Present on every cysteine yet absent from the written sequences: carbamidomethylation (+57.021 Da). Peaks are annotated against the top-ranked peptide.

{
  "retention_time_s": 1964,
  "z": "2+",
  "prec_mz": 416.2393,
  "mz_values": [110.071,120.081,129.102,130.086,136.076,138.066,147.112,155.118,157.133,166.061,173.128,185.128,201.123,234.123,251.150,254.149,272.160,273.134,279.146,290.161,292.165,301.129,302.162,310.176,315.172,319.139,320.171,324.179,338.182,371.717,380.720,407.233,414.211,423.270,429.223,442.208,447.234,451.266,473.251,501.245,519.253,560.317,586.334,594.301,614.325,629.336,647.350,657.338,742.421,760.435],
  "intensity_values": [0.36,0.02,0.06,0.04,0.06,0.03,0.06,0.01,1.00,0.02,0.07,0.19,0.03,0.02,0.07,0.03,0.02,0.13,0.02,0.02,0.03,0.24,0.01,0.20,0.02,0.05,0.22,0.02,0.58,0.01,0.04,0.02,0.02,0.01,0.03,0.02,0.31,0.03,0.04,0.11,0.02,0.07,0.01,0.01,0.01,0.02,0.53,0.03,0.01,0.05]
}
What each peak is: y1 +K (147.112); y2 +Y (310.176); y3 +H (447.234); y4 +I (560.317); y5 +S (647.350); y5++ (324.179); y6 +L (760.435); y6++ (380.720); b2 +AL (185.128); b3 +S (272.160); y1-H2O (129.102); y1-NH3 (130.086); y2-H2O (292.165); y3-H2O (429.223); y5-H2O (629.336); y5-H2O++ (315.172); y6-H2O (742.421); y6-H2O++ (371.717); b3-H2O (254.149); a2 (157.133); parent-H2O++ (407.233); internal-LS-CO (173.128); internal-LS (201.123); internal-IH (251.150); internal-HY-CO (273.134); internal-HY (301.129); internal-SIH-H2O (320.171); internal-SIH (338.182); internal-IHY (414.211); internal-LSIH (451.266); internal-SIHY (501.245); immonium H (110.071); immonium Y (136.076)
Candidate: ALSIHYK
Est. probability: 99%
Mods: none
Protein: Mucin-5B (MUC5B, Q9HC84)
Residues: 5135-5141
Taxon: Homo sapiens
Measured neutral mass: 830.464 Da
Order taken from the database: none

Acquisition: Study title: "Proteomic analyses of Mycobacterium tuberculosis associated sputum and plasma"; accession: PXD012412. Species listed for the study: Mycobacterium tuberculosis and Homo sapiens. Experimental condition: extract: FASP tryptic digest. The digesting enzyme was trypsin. Acquisition: HCD on Q Exactive.